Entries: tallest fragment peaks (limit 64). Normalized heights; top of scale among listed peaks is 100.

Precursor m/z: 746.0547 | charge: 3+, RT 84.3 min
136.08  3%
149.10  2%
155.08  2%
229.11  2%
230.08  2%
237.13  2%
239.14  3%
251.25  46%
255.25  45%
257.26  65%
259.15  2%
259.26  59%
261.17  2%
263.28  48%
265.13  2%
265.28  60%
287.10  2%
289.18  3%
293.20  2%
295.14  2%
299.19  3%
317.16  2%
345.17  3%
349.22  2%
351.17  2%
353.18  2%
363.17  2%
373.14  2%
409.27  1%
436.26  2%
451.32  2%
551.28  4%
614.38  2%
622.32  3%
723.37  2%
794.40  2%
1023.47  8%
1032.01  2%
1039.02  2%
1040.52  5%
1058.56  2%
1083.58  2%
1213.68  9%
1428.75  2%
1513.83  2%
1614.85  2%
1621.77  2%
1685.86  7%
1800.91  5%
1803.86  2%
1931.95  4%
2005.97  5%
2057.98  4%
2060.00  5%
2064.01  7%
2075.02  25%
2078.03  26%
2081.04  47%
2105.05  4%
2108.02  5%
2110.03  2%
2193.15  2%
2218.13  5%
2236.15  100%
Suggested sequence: (tmtpro)-MDATANDITNDRYK(tmtpro)
Estimated confidence: 0.90
Modified residues: a TMTpro tag on the N-terminus and a TMTpro tag on K14
Error: -1.3 ppm
Bonds covered: 8 of 13
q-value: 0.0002
Observed mass: 2235.142 Da
Interpreted peaks: 451.32 -> y1, 614.38 -> y2, 1213.68 -> y7, 1614.85 -> y11, 1800.91 -> y13, 436.26 -> b1, 551.28 -> b2, 622.32 -> b3, 723.37 -> b4, 794.40 -> b5, 1023.47 -> b7, 1083.58 -> y6-17, 2236.15 -> precursor, 136.08 -> immonium Y

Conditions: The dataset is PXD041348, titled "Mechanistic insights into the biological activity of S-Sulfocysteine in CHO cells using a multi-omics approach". Source organism: Cricetulus griseus. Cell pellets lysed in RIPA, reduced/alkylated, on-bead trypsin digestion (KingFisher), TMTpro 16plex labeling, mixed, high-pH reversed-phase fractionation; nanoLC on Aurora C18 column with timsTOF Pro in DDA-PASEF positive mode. Enzyme used for proteolysis: trypsin. MS used: timsTOF Pro.